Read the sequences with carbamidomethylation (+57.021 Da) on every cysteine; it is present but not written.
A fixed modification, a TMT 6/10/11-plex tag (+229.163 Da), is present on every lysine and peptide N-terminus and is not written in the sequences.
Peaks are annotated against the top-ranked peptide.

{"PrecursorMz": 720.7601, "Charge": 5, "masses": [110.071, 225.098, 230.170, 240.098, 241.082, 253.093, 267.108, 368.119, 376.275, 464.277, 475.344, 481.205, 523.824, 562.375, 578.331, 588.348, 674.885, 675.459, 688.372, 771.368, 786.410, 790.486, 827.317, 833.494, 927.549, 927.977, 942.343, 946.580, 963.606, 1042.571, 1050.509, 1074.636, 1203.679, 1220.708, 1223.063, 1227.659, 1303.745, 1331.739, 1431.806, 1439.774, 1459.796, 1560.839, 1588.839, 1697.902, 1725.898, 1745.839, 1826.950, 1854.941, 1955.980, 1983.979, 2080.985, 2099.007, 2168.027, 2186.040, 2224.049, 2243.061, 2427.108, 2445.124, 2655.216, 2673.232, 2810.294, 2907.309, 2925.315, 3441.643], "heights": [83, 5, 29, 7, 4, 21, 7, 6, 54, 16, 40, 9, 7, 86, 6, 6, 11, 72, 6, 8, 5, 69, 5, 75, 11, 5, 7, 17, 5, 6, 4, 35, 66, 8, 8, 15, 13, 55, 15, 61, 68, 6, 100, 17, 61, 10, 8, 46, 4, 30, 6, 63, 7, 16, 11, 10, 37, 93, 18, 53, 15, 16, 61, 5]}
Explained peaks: 376.275 = y1 +K, 475.344 = y2 +V, 562.375 = y3 +S, 675.459 = y4 +L, 790.486 = y5 +D, 927.549 = y6 +H, 464.277 = y6^2, 1042.571 = y7 +D, 578.331 = y8^2 +L, 1745.839 = y14, 833.494 = b3 +MKD, 946.580 = b4 +L, 1074.636 = b5 +Q, 1203.679 = b6 +E, 1331.739 = b7 +Q, 1459.796 = b8 +Q, 1588.839 = b9 +E, 1725.898 = b10 +H, 1854.941 = b11 +E, 927.977 = b11^2, 1983.979 = b12 +E, 2099.007 = b13 +D, 2186.040 = b14 +S, 2243.061 = b15 +G, 2445.124 = b17 +SD, 1223.063 = b17^2, 2673.232 = b19 +LD, 2810.294 = b20 +H, 2925.315 = b21 +D, 786.410 = b9-17^2, 2080.985 = b13-18, 2168.027 = b14-18, 2427.108 = b17-18, 2655.216 = b19-18, 2907.309 = b21-18, 1303.745 = a7, 1431.806 = a8, 1560.839 = a9, 1697.902 = a10, 1826.950 = a11, 1955.980 = a12, 225.098 = internal DH-28, 253.093 = internal DH, 267.108 = internal EH, 368.119 = internal DHD, 481.205 = internal DLDH, 110.071 = imm. H, 230.170 = intact tag
Putative IDs:
* MKDLQEQQEHEEDSGSDLDHDLSVK (99%)
Mods: only the fixed ones
Formula: C142[13C]12H246N37[15N]3O56S
Precursor error: -0.7 ppm
Measured neutral mass: 3598.764 Da

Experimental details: organism=Homo sapiens. Sample details: strain: hiPSC-derived retinal pigment epithelium (from IMR-90 fibroblast iPSCs); material: cells. The proteins were cleaved with trypsin. The experiment used Q Exactive as its mass spectrometer. Multiply charged fragments may be listed at their singly charged m/z, since the data were charge-deconvoluted.